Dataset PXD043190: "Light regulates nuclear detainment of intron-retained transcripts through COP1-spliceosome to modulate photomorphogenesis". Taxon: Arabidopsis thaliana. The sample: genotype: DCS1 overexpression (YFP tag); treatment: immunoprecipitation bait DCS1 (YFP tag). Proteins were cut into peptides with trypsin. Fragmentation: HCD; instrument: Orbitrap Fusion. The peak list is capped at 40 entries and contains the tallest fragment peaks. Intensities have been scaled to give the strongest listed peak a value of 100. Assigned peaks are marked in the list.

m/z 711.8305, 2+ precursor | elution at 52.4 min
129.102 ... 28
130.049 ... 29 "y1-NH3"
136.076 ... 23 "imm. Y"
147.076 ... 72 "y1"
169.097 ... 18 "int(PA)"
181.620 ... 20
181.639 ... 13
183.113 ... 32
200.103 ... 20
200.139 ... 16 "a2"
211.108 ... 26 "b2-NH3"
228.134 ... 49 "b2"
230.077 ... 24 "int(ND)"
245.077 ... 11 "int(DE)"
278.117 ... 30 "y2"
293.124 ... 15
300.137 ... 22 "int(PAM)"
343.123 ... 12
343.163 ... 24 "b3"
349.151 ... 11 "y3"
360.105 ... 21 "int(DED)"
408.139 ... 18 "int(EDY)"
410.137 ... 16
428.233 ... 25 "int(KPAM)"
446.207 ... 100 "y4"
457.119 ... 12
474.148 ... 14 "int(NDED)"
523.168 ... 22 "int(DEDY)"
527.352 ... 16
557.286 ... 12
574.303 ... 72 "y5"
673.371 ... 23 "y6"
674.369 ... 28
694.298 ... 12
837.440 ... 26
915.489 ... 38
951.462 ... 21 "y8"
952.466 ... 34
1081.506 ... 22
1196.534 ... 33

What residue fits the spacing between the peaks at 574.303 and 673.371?
The residue mass of valine (V) is 99.068, which matches the gap of 99.068.

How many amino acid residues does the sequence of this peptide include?
The peptide has 12 residues.

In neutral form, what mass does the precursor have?
The neutral mass is 1421.646 Da, from (m/z − 1.00728) × 2.

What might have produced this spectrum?
LNDEDYVKPAMQ - high

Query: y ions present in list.
y1, y2, y3, y4, y5, y6 and y8.

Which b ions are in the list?
b2 and b3.

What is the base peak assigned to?
m/z 446.207 = y4; the last 4 residues (PAMQ), charge 1+.